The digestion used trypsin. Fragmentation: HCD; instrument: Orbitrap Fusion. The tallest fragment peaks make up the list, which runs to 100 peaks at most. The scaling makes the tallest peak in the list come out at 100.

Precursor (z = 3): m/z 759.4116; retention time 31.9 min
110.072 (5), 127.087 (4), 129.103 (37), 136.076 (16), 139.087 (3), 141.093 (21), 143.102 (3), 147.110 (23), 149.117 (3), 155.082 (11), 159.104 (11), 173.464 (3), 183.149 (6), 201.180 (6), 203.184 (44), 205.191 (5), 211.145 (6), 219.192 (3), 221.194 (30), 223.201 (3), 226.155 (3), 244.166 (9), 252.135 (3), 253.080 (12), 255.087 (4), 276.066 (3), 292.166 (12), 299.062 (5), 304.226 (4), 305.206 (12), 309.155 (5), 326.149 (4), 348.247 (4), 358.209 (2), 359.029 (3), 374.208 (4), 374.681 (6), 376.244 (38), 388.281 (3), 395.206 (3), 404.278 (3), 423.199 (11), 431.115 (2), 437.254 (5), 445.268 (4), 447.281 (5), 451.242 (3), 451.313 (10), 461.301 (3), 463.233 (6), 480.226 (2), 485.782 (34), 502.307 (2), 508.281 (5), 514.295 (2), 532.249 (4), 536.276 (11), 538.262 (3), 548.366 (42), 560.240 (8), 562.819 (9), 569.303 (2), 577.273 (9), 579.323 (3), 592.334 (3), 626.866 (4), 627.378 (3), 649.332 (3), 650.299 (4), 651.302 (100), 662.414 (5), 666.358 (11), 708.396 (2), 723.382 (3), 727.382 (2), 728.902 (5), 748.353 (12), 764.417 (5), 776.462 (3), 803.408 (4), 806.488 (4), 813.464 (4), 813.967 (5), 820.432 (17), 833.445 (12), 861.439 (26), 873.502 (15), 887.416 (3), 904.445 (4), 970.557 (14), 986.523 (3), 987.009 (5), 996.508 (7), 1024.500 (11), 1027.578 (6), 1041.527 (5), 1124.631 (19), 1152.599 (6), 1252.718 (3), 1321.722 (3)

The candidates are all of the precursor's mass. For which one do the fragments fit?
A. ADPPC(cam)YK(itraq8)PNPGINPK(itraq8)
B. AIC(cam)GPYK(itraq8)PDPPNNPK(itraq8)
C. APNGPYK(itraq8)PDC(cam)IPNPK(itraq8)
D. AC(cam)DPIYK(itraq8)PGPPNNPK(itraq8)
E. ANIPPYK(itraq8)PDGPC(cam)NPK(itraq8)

D, sequence AC(cam)DPIYK(itraq8)PGPPNNPK(itraq8). Totals of matched b and y ions: 3 for A, 8 for B, 3 for C, 13 for D and 3 for E.

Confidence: confident
Assignments: 548.37 is y2 | 485.78 is y6^2+ | 1124.63 is y8 | 136.08 is Y immonium | 873.50 is y5 | 970.56 is y6 | 423.20 is PPNN internal | 451.31 is y1 | 562.82 is y8^2+ | 577.27 is PGPPNN internal | 1027.58 is y7 | 1152.60 is b7 | 309.16 is PPN internal | 437.25 is y5^2+ | 662.41 is y3 | 904.45 is b14-H2O^2+ | 374.21 is PIY internal | 252.14 is PGP internal | 776.46 is y4 | 514.30 is y7^2+